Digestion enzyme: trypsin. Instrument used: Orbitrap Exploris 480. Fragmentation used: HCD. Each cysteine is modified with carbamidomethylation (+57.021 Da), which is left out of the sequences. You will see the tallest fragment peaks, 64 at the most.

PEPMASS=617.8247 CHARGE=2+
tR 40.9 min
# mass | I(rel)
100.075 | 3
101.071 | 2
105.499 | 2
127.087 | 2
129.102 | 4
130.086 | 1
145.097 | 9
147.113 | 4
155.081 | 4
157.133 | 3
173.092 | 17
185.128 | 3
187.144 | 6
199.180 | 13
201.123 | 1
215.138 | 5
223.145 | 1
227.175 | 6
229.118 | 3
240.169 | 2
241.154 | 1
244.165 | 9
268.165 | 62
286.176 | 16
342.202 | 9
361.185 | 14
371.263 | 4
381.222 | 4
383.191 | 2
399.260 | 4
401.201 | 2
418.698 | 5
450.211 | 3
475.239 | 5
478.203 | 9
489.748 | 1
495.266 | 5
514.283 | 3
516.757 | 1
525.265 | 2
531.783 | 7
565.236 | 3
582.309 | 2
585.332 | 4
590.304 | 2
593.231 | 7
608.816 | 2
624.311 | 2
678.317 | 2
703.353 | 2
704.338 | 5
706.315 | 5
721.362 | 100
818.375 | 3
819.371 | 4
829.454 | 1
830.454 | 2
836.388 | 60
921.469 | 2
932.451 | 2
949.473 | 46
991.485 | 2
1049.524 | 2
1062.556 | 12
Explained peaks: 147.113 y1 | 244.165 y2 | 381.222 y3 | 495.266 y4 | 624.311 y5 | 721.362 y6 | 361.185 y6^2 | 836.388 y7 | 418.698 y7^2 | 949.473 y8 | 475.239 y8^2 | 1062.556 y9 | 531.783 y9^2 | 582.309 y10^2 | 173.092 b2 | 286.176 b3 | 399.260 b4 | 514.283 b5 | 991.485 b9 | 129.102 y1-H2O | 130.086 y1-NH3 | 703.353 y6-H2O | 704.338 y6-NH3 | 818.375 y7-H2O | 932.451 y8-NH3 | 155.081 b2-H2O | 268.165 b3-H2O | 145.097 a2 | 371.263 a4 | 608.816 prec-H2O^2 | 187.144 int. TI-CO | 199.180 int. II-CO | 201.123 int. ID-CO | 215.138 int. TI | 227.175 int. II | 229.118 int. ID | 342.202 int. IID | 478.203 int. PENH
Peptide matches: {"ATIIDPENHPK": "99%"}
Mods: none; Molecular formula: C54H87N15O18; Explained intensity: 88%; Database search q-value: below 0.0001; Precursor neutral mass: 1233.635 Da; Residues the ladder does not order: none